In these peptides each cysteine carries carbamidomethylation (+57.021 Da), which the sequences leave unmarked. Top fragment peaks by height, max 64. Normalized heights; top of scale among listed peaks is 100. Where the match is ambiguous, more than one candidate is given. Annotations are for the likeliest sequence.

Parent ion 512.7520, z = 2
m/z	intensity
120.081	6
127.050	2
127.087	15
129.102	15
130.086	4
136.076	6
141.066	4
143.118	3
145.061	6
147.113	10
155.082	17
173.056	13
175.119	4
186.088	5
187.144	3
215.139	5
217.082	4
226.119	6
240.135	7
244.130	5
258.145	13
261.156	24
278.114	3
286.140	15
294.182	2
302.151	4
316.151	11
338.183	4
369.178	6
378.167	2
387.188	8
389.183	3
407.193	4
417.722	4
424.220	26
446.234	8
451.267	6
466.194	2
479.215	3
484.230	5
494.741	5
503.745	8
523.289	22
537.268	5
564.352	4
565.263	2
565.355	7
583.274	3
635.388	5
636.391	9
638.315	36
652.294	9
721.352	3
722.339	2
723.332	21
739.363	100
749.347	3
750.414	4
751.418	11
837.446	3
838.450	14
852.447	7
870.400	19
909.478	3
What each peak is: 147.11 y(1)+ | 261.16 y(2)+ | 424.22 y(3)+ | 523.29 y(4)+ | 638.32 y(5)+ | 739.36 y(6)+ | 852.45 y(7)+ | 909.48 y(8)+ | 173.06 b(2)+ | 286.14 b(3)+ | 387.19 b(4)+ | 129.10 y(1)-H2O+ | 130.09 y(1)-NH3+ | 244.13 y(2)-NH3+ | 407.19 y(3)-NH3+ | 721.35 y(6)-H2O+ | 722.34 y(6)-NH3+ | 417.72 y(7)-H2O++ | 446.23 y(8)-H2O++ | 369.18 b(4)-H2O+ | 583.27 b(6)-H2O+ | 145.06 a(2)+ | 258.15 a(3)+ | 503.75 precursor-H2O++ | 187.14 int LT-CO | 215.14 int LT | 217.08 int TD | 278.11 int YN | 316.15 int TDV | 378.17 int DVY | 479.22 int TDVY | 136.08 immonium Y
Sequences that fit:
  DGLTDVYNK	0.99
Mods: none
Calculated mass: 1023.4873 Da
Precursor mass error: +2.1 ppm
Intensity explained: 64%
Cleavages seen: 8 of 8
Taxon: Cricetulus griseus
Measured neutral mass: 1023.489 Da
Residues the ladder does not order: none
Probably mixed in: GGASDALLYR (2+), giving 175.12 y(1)+ | 186.09 b(3)+ | 338.18 y(2)+ | 451.27 y(3)+ | 564.35 y(4)+ | 635.39 y(5)+ | 750.41 y(6)+ | 837.45 y(7)+

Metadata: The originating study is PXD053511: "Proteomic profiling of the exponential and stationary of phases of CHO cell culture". The sample was taken from Cricetulus griseus. A non-antibody-producing CHO-K1GS cell line was grown in shake flasks to compare the proteome of exponential and stationary growth phases. Cells were harvested at 96 h (exponential, n = 4 flasks) and at 168 h (stationary, n = 4 flasks) after seeding. Conditions of this sample: strain: CHO-K1GS (non-antibody producing); material: cell pellet; medium: CD FortiCHO with 4 mM L-glutamine; treatment: cycloheximide before harvest; dose: 100 µg/ml for 5 min; time: 96 h (exponential phase). Cleavage enzyme: trypsin. Which instrument and fragmentation? Orbitrap Eclipse and HCD.